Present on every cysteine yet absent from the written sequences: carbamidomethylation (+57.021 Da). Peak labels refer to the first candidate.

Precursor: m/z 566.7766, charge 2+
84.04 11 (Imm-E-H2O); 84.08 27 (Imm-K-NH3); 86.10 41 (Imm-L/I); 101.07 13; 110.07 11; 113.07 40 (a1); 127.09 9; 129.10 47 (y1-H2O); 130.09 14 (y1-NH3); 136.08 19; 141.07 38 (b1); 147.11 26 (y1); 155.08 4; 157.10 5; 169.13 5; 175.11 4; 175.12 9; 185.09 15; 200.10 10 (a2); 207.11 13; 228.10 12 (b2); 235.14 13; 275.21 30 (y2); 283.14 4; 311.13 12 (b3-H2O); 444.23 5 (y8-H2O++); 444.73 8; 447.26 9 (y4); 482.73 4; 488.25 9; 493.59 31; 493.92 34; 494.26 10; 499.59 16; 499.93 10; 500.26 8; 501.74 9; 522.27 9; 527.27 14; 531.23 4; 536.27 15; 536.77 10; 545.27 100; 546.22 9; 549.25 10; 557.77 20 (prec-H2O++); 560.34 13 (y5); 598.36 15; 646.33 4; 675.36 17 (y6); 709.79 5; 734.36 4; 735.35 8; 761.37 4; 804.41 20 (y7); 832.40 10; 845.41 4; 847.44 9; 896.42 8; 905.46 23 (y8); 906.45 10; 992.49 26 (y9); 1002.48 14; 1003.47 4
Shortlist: {"[Carbamyl]-PSTEDLGDKK": "99%"}
PTMs: carbamylation on the N-terminus
Monoisotopic mass: 1131.5408 Da
Intensity explained: 45%
Organism: Homo sapiens
Neutral mass: 1131.539 Da
Order not fixed by the main ion series: G7-D8

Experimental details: In terms of species, the sample is from Homo sapiens. Experimental condition: strain: U2OS; treatment: hydroxyurea; time: 24 h; extract: His10-SUMO-2 conjugate purification (denaturing). The peptides come from proteins digested with trypsin. Fragmentation was carried out by HCD.